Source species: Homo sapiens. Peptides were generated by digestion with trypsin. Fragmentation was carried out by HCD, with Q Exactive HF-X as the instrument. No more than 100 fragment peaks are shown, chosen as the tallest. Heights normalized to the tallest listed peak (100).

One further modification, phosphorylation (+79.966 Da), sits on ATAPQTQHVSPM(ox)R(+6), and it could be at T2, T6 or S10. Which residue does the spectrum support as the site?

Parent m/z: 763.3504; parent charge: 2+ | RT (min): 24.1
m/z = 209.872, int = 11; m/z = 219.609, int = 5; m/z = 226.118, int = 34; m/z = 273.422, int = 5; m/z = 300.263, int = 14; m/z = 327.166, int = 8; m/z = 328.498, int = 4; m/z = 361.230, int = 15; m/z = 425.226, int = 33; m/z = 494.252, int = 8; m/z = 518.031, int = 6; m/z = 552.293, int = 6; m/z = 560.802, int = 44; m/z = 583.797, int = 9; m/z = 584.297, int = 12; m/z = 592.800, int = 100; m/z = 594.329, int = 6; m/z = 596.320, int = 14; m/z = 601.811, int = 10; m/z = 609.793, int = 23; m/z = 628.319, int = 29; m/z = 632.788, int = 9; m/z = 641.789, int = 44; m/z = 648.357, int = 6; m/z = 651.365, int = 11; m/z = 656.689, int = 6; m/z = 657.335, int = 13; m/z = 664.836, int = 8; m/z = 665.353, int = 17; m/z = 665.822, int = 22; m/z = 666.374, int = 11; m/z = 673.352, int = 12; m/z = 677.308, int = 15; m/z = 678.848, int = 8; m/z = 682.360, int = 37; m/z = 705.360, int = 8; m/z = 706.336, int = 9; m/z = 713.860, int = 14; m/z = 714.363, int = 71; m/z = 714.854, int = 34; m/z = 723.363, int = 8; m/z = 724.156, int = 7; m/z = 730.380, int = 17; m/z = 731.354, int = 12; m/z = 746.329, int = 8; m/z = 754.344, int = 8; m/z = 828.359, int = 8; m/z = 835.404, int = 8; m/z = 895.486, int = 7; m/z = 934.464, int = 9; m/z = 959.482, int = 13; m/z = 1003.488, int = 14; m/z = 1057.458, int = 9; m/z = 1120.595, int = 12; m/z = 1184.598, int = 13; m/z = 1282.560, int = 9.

The site of modification is S10; the peptide is ATAPQTQHVS(ph)PM(ox)R(+6). Agreement with y6 at 828.359, b8 at 835.404 and b9 at 934.464 is found for S10 but not for T6. There is a fit between y10^2 at 641.789, y11^2 at 677.308 and b9 at 934.464 and S10, and none between y10^2 at 641.789, y11^2 at 677.308 and b9 at 934.464 and T2.

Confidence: 0.99
Peaks accounted for: 226.118 = b3-18 | 327.166 = PQT internal | 361.230 = y3-64 | 425.226 = y3 | 494.252 = y4-98 | 592.800 = y10-98^2 | 609.793 = y10-64^2 | 628.319 = y11-98^2 | 632.788 = y10-18^2 | 641.789 = y10^2 | 677.308 = y11^2 | 678.848 = y12-98^2 | 714.363 = p-98^2 | 730.380 = y6-98 | 731.354 = p-64^2 | 754.344 = p-18^2 | 828.359 = y6 | 835.404 = b8 | 934.464 = b9 | 959.482 = y8-98 | 1003.488 = b10-98 | 1057.458 = y8 | 1184.598 = y10-98 | 1282.560 = y10